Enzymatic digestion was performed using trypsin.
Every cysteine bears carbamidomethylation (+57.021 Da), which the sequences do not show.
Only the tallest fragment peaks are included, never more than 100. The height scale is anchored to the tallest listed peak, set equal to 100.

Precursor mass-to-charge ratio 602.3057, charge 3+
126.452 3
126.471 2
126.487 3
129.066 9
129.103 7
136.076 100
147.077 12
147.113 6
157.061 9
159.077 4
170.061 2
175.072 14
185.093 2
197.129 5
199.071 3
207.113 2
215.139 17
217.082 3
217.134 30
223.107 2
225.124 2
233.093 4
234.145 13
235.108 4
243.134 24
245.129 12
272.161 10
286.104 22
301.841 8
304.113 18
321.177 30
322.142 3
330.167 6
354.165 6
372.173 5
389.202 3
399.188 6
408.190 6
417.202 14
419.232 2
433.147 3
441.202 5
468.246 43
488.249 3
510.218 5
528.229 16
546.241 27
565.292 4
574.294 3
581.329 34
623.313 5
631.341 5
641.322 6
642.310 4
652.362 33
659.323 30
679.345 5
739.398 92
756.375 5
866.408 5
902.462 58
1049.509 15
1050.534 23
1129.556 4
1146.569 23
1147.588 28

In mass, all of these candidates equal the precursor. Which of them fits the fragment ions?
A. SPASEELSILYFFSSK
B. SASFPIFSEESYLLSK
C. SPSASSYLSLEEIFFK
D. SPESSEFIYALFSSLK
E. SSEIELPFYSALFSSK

E
Matched b and y fragment ions: 5 for A, 3 for B, 2 for C, 3 for D and 15 for E.

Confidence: 0.99
Ion assignments: y1 = 147.113; y2 = 234.145; y3 = 321.177; y4 = 468.246; y5 = 581.329; y6 = 652.362; y7 = 739.398; y8 = 902.462; y10 = 1146.569; b2 = 175.072; b3 = 304.113; b4 = 417.202; b5 = 546.241; b6 = 659.323; b7 = 756.375; y1-H2O = 129.103; y10-NH3 = 1129.556; y10-NH3^2+ = 565.292; b2-H2O = 157.061; b3-H2O = 286.104; b4-H2O = 399.188; b5-H2O = 528.229; b6-H2O = 641.322; a2 = 147.077; a4 = 389.202; internal SA = 159.077; internal SE-H2O = 199.071; internal FS-CO = 207.113; internal EI-CO = 215.139; internal SE = 217.082; internal PF-CO = 217.134; internal EI-H2O = 225.124; internal FS = 235.108; internal EI = 243.134; internal PF = 245.129; internal SAL = 272.161; internal YSA = 322.142; internal SEI = 330.167; internal PFY = 408.190; internal SALF = 419.232; internal PFYSAL = 679.345; immonium Y = 136.076